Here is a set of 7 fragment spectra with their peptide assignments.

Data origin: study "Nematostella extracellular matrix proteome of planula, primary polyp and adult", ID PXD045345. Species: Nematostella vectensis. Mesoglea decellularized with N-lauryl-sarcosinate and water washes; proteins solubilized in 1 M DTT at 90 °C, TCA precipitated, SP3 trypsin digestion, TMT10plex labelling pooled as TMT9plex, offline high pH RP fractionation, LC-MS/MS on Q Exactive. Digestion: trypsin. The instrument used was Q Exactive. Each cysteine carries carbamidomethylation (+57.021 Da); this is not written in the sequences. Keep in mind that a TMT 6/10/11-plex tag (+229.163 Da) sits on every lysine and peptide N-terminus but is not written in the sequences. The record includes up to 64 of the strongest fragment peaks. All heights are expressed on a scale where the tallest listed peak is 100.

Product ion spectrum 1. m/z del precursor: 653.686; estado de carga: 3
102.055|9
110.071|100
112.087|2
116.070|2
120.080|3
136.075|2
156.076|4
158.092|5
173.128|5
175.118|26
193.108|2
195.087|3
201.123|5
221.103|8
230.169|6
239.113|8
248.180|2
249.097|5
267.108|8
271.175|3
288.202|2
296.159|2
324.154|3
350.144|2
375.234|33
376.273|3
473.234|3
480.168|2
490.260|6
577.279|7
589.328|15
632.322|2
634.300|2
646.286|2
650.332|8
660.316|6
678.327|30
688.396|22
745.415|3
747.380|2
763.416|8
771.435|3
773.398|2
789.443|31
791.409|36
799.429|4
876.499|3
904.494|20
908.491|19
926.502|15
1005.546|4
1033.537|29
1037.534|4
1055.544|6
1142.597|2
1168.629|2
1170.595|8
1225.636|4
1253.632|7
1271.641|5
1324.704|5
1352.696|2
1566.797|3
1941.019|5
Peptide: EW(diox)TLLEHTVVDSLR
Probability: 0.90
Fragment assignments:
102.055,imm(E)
110.071,imm(H)
112.087,imm(R-NH3)
158.092,y1-NH3
173.128,internal-TV-CO
175.118,y1
201.123,internal-TV
221.103,internal-HT-H2O
230.169,tag ion
239.113,internal-HT
249.097,internal-EH-H2O
267.108,internal-EH
271.175,y2-NH3
288.202,y2
375.234,y3
473.234,y4-NH3
490.260,y4
577.279,b2
589.328,y5
650.332,a3
660.316,b3-H2O
678.327,b3
688.396,y6
763.416,a4
771.435,y7-H2O
773.398,b4-H2O
789.443,y7
791.409,b4
876.499,a5
904.494,b5
908.491,y8-H2O
926.502,y8
1005.546,a6
1033.537,b6
1037.534,y9-H2O
1055.544,y9
1142.597,a7
1168.629,y10
1170.595,b7
1253.632,b8-H2O
1271.641,b8
1352.696,b9-H2O
1566.797,b11-H2O

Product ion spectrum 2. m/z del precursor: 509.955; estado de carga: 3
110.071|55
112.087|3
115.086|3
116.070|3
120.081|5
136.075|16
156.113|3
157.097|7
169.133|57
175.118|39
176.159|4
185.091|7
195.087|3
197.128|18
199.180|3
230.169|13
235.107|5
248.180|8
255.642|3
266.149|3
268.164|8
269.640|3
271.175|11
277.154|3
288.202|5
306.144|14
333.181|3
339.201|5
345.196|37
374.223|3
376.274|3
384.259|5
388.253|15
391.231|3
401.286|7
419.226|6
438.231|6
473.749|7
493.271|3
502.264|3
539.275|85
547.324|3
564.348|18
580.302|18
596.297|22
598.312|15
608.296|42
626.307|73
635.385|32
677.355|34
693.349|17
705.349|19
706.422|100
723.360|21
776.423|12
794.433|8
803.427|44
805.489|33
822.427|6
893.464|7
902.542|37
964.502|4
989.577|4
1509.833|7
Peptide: N(deam)GHSPVAAYLLR
Probability: 0.99
Fragment assignments:
110.071,imm(H)
112.087,imm(R-NH3)
136.075,imm(Y)
157.097,internal-SP-CO
169.133,internal-PV-CO
175.118,y1
185.091,internal-SP
195.087,internal-GH
197.128,internal-PV
230.169,tag ion
235.107,internal-AY
268.164,internal-PVA
271.175,y2-NH3
277.154,internal-YL
288.202,y2
306.144,internal-AAY
339.201,internal-PVAA
345.196,b1
374.223,a2
384.259,y3-NH3
401.286,y3
419.226,internal-AAYL
438.231,b7-H2O(2+)
473.749,b8-H2O(2+)
502.264,internal-PVAAY
539.275,b3
547.324,y4-NH3
564.348,y4
598.312,a4
608.296,b4-H2O
626.307,b4
635.385,y5
705.349,b5-H2O
706.422,y6
723.360,b5
794.433,a6
805.489,y7
822.427,b6
893.464,b7
902.542,y8
964.502,b8
989.577,y9

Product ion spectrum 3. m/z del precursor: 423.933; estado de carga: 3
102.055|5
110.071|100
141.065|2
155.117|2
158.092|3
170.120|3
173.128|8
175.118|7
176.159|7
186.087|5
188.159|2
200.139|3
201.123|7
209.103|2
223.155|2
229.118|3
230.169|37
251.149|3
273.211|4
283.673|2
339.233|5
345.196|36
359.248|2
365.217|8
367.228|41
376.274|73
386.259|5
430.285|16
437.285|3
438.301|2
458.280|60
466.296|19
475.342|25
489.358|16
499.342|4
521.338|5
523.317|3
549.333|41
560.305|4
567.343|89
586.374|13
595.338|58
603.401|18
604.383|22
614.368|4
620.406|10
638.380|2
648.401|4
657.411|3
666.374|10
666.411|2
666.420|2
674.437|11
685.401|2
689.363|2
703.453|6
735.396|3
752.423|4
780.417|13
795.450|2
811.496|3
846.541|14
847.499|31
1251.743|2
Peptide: DLHANIK via the M+1 peak
Probability: 0.90
Fragment assignments:
110.071,imm(H)
158.092,internal-AN-CO
186.087,internal-AN
209.103,internal-HA
223.155,internal-LH-CO
230.169,tag ion
251.149,internal-LH
345.196,b1
359.248,y1-NH3
376.274,y1
430.285,a2
458.280,b2
489.358,y2
567.343,a3
586.374,y3-NH3
595.338,b3
603.401,y3
638.380,a4
657.411,y4-NH3
666.374,b4
674.437,y4
752.423,a5
780.417,b5
811.496,y5

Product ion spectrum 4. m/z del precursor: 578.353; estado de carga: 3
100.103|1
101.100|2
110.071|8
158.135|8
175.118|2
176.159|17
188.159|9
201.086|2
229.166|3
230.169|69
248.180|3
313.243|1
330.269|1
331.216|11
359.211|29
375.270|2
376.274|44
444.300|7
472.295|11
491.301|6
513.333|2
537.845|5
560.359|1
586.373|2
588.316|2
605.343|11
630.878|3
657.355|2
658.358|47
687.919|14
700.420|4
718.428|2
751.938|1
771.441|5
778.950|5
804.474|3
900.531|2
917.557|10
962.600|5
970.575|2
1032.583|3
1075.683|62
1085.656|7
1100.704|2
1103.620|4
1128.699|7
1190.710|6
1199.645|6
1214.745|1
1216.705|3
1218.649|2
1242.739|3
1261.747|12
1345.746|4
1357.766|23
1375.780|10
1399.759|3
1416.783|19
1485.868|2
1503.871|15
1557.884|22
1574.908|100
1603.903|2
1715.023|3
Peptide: ERLALSARNDK via the M+2 peak
Probability: 0.90
Fragment assignments:
230.169,tag ion
331.216,a1
359.211,b1
376.274,y1
491.301,y2
588.316,y3-NH3
605.343,y3
970.575,b7
1032.583,y7
1103.620,y8
1216.705,y9

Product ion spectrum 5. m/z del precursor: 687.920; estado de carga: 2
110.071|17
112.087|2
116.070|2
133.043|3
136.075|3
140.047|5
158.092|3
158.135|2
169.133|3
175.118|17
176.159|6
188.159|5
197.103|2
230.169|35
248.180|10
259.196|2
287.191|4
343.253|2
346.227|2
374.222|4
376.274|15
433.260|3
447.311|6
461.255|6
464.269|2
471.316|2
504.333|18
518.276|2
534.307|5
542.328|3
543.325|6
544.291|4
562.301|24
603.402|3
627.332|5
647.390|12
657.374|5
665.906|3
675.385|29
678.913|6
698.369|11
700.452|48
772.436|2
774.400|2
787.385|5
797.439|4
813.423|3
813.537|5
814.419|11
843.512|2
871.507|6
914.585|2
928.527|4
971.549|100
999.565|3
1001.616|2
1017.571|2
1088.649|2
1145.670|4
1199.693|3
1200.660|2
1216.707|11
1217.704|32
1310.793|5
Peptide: GSSTLPVGAK
Probability: 0.99
Fragment assignments:
230.169,tag ion
259.196,a1
287.191,b1
346.227,a2
374.222,b2
376.274,y1
433.260,a3
447.311,y2
461.255,b3
504.333,y3
534.307,a4
544.291,b4-H2O
562.301,b4
603.402,y4
647.390,a5
657.374,b5-H2O
675.385,b5
678.913,precursor-H2O(2+)
700.452,y5
772.436,b6
813.537,y6
843.512,a7
871.507,b7
914.585,y7
928.527,b8
999.565,b9
1001.616,y8
1088.649,y9

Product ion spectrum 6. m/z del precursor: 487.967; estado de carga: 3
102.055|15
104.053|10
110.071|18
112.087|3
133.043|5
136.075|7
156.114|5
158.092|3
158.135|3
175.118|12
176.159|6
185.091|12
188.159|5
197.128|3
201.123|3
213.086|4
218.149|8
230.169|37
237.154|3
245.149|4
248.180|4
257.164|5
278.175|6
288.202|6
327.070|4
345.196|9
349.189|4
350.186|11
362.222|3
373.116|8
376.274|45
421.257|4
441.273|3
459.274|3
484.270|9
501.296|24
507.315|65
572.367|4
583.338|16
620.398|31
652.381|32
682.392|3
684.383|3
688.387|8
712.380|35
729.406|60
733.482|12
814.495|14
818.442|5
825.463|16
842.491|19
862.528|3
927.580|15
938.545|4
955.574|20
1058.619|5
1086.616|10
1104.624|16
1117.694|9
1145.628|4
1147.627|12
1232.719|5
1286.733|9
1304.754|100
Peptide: N(deam)RVEIIMK
Probability: 0.99
Fragment assignments:
102.055,imm(E)
104.053,imm(M)
112.087,imm(R-NH3)
230.169,tag ion
345.196,b1
376.274,y1
484.270,b2-NH3
501.296,b2
507.315,y2
572.367,a3
583.338,b3-NH3
620.398,y3
712.380,b4-NH3
729.406,b4
733.482,y4
814.495,a5
825.463,b5-NH3
842.491,b5
862.528,y5
927.580,a6
938.545,b6-NH3
955.574,b6
1058.619,a7
1086.616,b7
1117.694,y7

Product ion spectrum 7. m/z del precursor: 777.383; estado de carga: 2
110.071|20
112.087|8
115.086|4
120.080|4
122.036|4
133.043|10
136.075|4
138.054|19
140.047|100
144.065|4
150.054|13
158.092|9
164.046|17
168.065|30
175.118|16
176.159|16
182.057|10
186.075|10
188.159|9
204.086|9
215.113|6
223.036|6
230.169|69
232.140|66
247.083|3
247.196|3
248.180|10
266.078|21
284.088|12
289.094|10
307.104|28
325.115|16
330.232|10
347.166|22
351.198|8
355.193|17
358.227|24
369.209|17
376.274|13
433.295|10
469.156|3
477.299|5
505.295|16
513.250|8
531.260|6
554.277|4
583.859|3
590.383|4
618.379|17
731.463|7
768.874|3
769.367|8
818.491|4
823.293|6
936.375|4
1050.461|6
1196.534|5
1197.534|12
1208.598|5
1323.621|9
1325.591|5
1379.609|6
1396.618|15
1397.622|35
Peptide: QFLLSCNDN(deam)GR
Probability: 0.99
Fragment assignments:
112.087,imm(R-NH3)
120.080,imm(F)
133.043,imm(C(cam))
158.092,y1-NH3
175.118,y1
215.113,y2-NH3
230.169,tag ion
232.140,y2
330.232,a1
347.166,y3
358.227,b1
477.299,a2
505.295,b2
590.383,a3
618.379,b3
731.463,b4
818.491,b5
823.293,y7
936.375,y8
1196.534,y10